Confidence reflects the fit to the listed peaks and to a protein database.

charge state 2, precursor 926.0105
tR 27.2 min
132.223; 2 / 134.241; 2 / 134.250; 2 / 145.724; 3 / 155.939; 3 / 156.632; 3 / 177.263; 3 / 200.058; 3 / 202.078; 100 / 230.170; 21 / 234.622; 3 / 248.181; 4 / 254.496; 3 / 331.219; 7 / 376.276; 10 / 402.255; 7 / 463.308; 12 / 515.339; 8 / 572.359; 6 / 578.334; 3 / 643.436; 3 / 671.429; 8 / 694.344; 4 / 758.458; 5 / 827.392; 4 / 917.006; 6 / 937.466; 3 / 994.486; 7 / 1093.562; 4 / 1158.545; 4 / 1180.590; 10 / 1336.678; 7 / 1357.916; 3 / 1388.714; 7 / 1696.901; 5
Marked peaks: 376.28: y1 +K(+229.16), 463.31: y2 +S, 578.33: y3 +D, 937.47: y6 +TEE, 994.49: y7 +G, 1093.56: y8 +V, 1180.59: y9 +S, 1336.68: y11 +GV, 331.22: b1 +(+229.16)-T, 402.26: b2 +A, 515.34: b3 +L, 572.36: b4 +G, 671.43: b5 +V, 758.46: b6 +S, 1388.71: b12, 643.44: a5, 917.01: prec-H2O 2+, 230.17: cleaved tag
Candidate: (+229.16)-TALGVSVGTEEDSK(+229.16), firm
Formula: C73[13C]8H137N17[15N]2O29 | Calculated monoisotopic mass: 1850.0039 Da | Backbone bonds with an ion: 11 of 13 | Observed mass: 1850.006 Da | Specificity: one end was not made by the enzyme | Residues the ladder does not order: T9-E11

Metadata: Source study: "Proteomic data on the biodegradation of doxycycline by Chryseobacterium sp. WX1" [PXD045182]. The material is from Chryseobacterium sp. P567. Conditions of this sample: strain: WX1; material: cells; time: 24 h; medium: doxycycline degradation medium. Digestion protease: trypsin. Data were collected with HCD fragmentation on Orbitrap Exploris 480.